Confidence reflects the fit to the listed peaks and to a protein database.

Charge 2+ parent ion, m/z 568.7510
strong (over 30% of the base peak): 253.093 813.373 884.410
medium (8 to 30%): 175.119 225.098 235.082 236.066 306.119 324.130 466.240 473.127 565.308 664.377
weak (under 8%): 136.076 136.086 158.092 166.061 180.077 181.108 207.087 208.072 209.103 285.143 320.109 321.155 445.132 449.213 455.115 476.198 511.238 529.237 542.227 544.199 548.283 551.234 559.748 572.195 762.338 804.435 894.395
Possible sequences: {"DHAC[Methylthio]VVGAYR": "high"}
Bond coverage: 7 of 9; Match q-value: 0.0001; From protein: rRNA 2'-O-methyltransferase fibrillarin (AXG93_3256s1430, A0A176VMA2); Organism: Marchantia polymorpha; Neutral mass: 1135.487 Da
Interpreted peaks: 136.08 = immonium Y, 158.09 = y1-NH3, 175.12 = y1, 181.11 = internal-HA-CO, 209.10 = internal-HA, 225.10 = a2, 235.08 = b2-H2O, 253.09 = b2, 306.12 = b3-H2O, 320.11 = internal-AC[Methylthio]V, 321.16 = y2-NH3, 324.13 = b3, 445.13 = a4, 449.21 = y4-NH3, 455.12 = b4-H2O, 466.24 = y4, 473.13 = b4, 511.24 = y9^2+, 544.20 = a5, 548.28 = y5-NH3, 559.75 = precursor-H2O^2+, 565.31 = y5, 572.20 = b5, 664.38 = y6, 813.37 = y7, 884.41 = y8

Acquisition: Sampled organism(s): Marchantia polymorpha. The proteins were cleaved with trypsin. Acquired on Orbitrap Exploris 480 with HCD.